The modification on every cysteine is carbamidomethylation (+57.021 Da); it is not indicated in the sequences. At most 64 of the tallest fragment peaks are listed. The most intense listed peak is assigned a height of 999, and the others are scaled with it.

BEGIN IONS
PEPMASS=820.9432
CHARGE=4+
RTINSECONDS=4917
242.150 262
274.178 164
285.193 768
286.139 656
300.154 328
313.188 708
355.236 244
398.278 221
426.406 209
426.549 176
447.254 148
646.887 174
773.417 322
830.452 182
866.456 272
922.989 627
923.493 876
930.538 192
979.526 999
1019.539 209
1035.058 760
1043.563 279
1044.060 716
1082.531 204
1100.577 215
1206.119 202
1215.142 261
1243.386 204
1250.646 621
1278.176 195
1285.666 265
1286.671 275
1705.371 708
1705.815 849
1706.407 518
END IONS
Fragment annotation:
242.150  int(AGI)
285.193  a4
286.139  int(ADV)
300.154  int(LAD)
313.188  b4
355.236  int(IQL)
447.254  y4
773.417  y13(2+)
866.456  y15(2+)
922.989  y16(2+)
923.493  y16(2+) M+1
979.526  y17(2+)
1019.539  y9
1035.058  y18-NH3(2+)
1043.563  y18(2+)
1082.531  b12
1206.119  y21-NH3(2+)
1285.666  y23(2+)
Peptide candidates:
1. AAGILADVAADNIQLLADLYHLQHLHGNVSK, 90%
Modified residues: none
Error: +2.2 ppm
Share of listed intensity explained: 58%
Bonds covered: 10 of 30
Protein match: Putative hydroxypyruvate isomerase (Gip, P36951)
Protein positions: 163-193
Species: Drosophila melanogaster
Measured neutral mass: 3279.744 Da
Order not fixed by the main ion series: A1-I4, L5-V8, A9-N12, A17-D18, L19-L22, Q23-G27, N28-K31

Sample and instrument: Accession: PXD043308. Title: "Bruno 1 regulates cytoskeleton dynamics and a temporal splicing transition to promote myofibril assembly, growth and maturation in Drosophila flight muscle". The biological source of the sample is Drosophila melanogaster. Sample details: material: flight muscle. Enzymatic digestion was performed using trypsin. Instrument and fragmentation method: Q Exactive HF, HCD.